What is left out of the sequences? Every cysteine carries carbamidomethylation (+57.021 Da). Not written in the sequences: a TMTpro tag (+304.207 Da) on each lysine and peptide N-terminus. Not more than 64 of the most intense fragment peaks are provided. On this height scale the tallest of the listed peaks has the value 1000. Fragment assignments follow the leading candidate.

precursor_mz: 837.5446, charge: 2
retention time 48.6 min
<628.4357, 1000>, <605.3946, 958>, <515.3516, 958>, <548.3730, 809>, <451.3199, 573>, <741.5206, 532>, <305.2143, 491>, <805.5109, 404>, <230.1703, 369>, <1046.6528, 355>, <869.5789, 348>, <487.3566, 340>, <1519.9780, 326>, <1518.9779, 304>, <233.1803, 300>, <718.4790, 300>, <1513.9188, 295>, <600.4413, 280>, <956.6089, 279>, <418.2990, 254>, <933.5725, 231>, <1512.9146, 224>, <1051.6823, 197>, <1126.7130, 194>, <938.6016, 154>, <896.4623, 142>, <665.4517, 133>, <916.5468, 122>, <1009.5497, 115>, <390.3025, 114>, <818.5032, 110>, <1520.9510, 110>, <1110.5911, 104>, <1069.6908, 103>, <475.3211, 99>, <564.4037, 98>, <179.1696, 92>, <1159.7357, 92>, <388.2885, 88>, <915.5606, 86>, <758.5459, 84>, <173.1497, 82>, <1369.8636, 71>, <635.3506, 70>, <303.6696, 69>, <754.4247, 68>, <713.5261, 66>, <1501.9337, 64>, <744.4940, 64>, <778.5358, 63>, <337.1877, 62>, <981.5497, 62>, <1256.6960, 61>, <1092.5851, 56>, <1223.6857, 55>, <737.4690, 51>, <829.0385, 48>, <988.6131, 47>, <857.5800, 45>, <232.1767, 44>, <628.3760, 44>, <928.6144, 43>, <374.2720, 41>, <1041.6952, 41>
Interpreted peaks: 451.3199 = y1 | 548.3730 = y2 | 605.3946 = y3 | 718.4790 = y4 | 805.5109 = y5 | 933.5725 = y6 | 1046.6528 = y7 | 1159.7357 = y8 | 515.3516 = b2 | 628.4357 = b3 | 741.5206 = b4 | 869.5789 = b5 | 956.6089 = b6 | 1069.6908 = b7 | 1126.7130 = b8 | 915.5606 = y6-18 | 916.5468 = y6-17 | 938.6016 = b6-18 | 1051.6823 = b7-18 | 374.2720 = a1 | 487.3566 = a2 | 600.4413 = a3 | 713.5261 = a4 | 928.6144 = a6 | 1041.6952 = a7 | 829.0385 = precursor-17(2+) | 305.2143 = whole tag
Sequence: PLILQSLGPK, confident, 99%
PTMs: only the fixed ones | Calculated mass: 1673.0737 Da | Error: +0.6 ppm | Share of listed intensity explained: 67% | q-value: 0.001 | Protein: CD2-associated protein (CD2AP, Q9Y5K6) | Protein positions: 244-253 | Organism: Homo sapiens | Observed mass: 1673.075 Da | Stretches of unproven order: P1-L2

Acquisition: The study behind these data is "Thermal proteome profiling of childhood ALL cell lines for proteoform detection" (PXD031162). The sample comes from Homo sapiens. Conditions of this sample: material: cells; health: childhood B cell precursor acute lymphoblastic leukemia; extract: soluble protein after heat treatment; fraction: 56. Protease: trypsin. Fragmentation by HCD; spectra measured on Q Exactive HF.